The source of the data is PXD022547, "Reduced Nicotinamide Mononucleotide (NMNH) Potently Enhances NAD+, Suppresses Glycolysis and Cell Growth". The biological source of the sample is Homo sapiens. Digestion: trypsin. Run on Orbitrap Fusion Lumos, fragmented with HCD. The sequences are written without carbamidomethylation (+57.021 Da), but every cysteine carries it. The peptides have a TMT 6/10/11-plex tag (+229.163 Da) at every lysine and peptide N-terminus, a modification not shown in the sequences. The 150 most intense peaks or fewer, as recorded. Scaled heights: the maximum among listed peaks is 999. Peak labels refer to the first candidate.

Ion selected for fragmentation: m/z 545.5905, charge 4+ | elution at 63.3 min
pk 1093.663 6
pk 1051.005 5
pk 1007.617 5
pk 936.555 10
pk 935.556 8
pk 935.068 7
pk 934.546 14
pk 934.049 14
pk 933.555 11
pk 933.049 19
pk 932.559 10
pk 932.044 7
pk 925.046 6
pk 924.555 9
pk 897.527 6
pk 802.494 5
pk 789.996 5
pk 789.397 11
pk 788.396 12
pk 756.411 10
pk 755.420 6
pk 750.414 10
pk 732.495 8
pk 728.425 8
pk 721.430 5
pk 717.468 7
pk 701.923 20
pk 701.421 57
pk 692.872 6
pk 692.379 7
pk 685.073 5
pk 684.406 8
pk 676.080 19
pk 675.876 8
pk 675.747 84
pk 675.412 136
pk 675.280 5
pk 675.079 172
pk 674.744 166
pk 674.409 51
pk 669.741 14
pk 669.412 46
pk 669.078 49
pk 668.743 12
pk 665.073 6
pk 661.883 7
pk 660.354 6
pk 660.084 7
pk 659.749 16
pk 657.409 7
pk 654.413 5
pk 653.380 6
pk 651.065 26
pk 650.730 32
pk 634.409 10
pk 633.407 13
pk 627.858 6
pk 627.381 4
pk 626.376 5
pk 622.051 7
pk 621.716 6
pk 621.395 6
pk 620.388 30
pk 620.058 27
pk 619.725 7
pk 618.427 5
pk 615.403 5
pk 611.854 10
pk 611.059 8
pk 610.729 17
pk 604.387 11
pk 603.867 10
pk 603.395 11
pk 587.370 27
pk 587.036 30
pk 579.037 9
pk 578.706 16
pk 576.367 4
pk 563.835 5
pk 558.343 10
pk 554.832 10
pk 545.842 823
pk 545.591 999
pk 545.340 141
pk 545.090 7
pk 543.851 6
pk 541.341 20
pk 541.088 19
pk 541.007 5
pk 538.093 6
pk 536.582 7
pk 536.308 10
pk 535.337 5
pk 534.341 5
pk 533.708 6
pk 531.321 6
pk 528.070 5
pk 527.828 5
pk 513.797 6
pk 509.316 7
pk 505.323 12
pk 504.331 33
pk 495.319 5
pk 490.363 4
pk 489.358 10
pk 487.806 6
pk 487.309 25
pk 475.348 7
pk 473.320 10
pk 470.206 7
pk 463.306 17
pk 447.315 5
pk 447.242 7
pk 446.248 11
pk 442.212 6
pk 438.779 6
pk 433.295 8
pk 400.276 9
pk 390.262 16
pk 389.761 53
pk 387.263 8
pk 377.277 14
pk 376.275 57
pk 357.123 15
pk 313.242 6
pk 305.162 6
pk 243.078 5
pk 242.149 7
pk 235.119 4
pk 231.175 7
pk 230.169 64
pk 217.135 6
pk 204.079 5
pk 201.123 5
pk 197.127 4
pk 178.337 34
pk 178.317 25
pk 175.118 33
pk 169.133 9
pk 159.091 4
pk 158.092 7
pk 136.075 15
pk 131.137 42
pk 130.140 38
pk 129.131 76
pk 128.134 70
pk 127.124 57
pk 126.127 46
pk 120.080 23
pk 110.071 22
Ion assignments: 175.12 y1 +R, 389.76 y4^2 +KVF, 1093.66 y7 +SLD, 603.87 y8^2 +L, 541.01 y10^3 +GK, 578.71 y11^3 +L, 621.72 y12^3 +E, 446.25 b2 +SE, 487.31 b5^2 +LGK, 543.85 b6^2 +L, 701.42 b9^2 +SLD, 587.04 b10^3 +K, 620.06 b11^3 +V, 669.08 b12^3 +F, 158.09 y1-NH3, 305.16 y2-NH3, 802.49 y10-NH3^2, 535.34 b6-NH3^2, 541.09 precursor-H2O^4, 541.34 precursor-NH3^4, 545.59 precursor^4, 615.40 int. GKLS, 657.41 int. ELGK, 120.08 imm. F, 230.17 cleaved tag, 126.13 reporter, 127.12 reporter, 128.13 reporter, 129.13 reporter, 130.14 reporter, 131.14 reporter, 231.18 cleaved tag M+1, 390.26 y4^2 M+1, 487.81 b5^2 M+1, 545.84 precursor^4 M+1, 579.04 y11^3 M+1, 587.37 b10^3 M+1, 620.39 b11^3 M+1, 622.05 y12^3 M+1, 669.41 b12^3 M+1, 669.74 b12^3 M+2, 701.92 b9^2 M+1
Possible sequences:
#1 SELGKLSLDKVFR	0.98
Elemental formula: C91[13C]12H174N21[15N]3O26
Theoretical neutral mass: 2178.3345 Da
Mass error: -0.7 ppm
Explained intensity: 62%
Backbone bonds with an ion: 9 of 12
Protein match: Stomatin-like protein 2, mitochondrial (STOML2, Q9UJZ1)
Measured neutral mass: 2178.333 Da
Order not shown by the fragments: G4-K5, S7-D9